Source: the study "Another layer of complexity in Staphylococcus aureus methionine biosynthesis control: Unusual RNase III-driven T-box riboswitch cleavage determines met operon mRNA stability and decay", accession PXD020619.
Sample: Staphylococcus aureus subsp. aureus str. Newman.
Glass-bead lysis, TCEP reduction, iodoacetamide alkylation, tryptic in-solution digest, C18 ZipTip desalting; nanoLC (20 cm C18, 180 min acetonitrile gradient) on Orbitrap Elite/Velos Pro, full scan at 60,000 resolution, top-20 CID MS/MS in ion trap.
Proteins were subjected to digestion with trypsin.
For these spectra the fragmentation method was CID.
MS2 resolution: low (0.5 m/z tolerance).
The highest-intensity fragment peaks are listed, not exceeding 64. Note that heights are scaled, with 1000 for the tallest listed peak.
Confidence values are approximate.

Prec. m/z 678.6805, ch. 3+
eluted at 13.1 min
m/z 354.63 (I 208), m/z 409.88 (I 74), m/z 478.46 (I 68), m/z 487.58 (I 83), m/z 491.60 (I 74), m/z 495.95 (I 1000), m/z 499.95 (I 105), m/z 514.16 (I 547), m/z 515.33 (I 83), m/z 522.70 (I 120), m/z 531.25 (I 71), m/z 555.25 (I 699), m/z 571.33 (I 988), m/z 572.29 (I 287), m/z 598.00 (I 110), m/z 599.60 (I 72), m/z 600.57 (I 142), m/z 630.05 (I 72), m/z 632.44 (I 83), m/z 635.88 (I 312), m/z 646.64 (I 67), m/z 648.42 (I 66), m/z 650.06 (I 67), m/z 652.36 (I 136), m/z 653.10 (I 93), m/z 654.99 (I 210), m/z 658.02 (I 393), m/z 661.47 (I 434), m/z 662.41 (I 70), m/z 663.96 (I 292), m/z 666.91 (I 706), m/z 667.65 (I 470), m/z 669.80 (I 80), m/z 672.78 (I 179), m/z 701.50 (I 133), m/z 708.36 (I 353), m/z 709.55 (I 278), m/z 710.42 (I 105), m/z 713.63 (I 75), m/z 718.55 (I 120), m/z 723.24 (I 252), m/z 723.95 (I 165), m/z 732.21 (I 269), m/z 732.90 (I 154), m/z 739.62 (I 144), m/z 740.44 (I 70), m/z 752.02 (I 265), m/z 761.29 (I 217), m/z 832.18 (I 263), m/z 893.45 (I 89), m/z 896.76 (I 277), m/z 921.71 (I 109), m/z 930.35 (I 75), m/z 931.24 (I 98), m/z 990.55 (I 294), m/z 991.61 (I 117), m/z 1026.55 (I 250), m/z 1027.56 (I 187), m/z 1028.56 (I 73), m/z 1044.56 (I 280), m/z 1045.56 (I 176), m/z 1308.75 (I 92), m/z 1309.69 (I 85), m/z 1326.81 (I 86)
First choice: ELEK(+57.02)RPYAPGQHGPNQR
How sure: 0.65
Runners-up: ELE(+57.02)KRPYAPGQHGPNQR (confidence 0.05); anything else (confidence 0.30)
Interpreted peaks for the leading candidate: y4+ (514.16) | y5+ (571.33) | y6+ (708.36) | y8+ (893.45) | y9+ (990.55) | y9++ (495.95) | y10++ (531.25) | y12++ (661.47) | y13++ (739.62) | y14++ (832.18) | y14+++ (555.25) | y15++ (896.76) | y15+++ (598.00) | y16+++ (635.88) | b8+ (1044.56) | b11+ (1326.81) | b11++ (663.96) | b13++ (761.29) | b16++ (930.35) | b8-H2O+ (1026.55) | b11-H2O++ (654.99) | b13-H2O++ (752.02) | b16-H2O++ (921.71) | y10+++ or y6++ (354.63) | p-H2O+++ (672.78) | y4+ iso1 (515.33) | y5+ iso1 (572.29) | y9+ iso1 (991.61) | b8-H2O+ iso1 (1027.56) | b8+ iso1 (1045.56)